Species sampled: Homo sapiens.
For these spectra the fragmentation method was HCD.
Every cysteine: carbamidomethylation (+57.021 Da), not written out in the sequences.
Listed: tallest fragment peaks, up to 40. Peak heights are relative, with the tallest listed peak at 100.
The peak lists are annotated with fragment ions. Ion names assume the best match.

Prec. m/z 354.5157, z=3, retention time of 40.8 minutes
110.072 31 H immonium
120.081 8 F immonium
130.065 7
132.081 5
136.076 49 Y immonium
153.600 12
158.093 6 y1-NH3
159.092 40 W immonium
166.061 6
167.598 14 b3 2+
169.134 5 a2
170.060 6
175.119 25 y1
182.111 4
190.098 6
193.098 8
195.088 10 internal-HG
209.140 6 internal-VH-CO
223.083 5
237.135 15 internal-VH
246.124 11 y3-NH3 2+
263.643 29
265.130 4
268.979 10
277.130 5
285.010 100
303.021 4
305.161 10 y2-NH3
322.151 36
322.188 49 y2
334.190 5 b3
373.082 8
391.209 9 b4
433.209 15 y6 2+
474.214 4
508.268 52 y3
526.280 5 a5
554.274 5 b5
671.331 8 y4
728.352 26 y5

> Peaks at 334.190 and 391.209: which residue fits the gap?
The residue matching the gap of 57.019 is glycine (G), residue mass 57.021.

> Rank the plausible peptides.
PVHGYWFR - secure, 99%

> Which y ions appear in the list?
y1, y2, y3, y4, y5 and y6.

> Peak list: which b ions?
b3, b4 and b5.